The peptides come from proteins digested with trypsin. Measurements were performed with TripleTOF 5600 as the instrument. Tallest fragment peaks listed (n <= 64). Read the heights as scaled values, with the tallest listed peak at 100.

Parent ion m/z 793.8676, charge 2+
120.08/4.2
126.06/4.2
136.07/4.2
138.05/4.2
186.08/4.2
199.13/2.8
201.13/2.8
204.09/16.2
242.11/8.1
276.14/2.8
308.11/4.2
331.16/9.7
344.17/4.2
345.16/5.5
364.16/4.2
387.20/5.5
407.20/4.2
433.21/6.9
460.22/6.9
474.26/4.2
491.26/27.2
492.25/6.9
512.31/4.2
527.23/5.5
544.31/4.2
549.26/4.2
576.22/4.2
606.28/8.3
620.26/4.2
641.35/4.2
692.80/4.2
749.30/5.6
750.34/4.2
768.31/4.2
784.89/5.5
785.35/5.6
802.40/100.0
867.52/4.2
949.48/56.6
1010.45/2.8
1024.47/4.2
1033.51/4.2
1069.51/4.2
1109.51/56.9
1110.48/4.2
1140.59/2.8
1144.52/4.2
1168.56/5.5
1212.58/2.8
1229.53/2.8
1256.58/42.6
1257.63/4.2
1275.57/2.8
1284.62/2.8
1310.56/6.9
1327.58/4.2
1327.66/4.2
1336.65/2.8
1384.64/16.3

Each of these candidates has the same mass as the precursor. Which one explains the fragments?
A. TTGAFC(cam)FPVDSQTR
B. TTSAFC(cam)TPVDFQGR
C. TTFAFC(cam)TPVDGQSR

Answer: A (TTGAFC(cam)FPVDSQTR). Matching b and y ions: 8 for A, 1 for B and 1 for C.

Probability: 0.99
Labelled peaks:
imm(F): 120.08
b3-H2O: 242.11
b4: 331.16
y3-NH3: 387.20
b5-H2O: 460.22
y4: 491.26
y5: 606.28
b6-H2O: 620.26
p-NH3 2+: 785.35
y7: 802.40
y8: 949.48
y9: 1109.51
y10: 1256.58
y12: 1384.64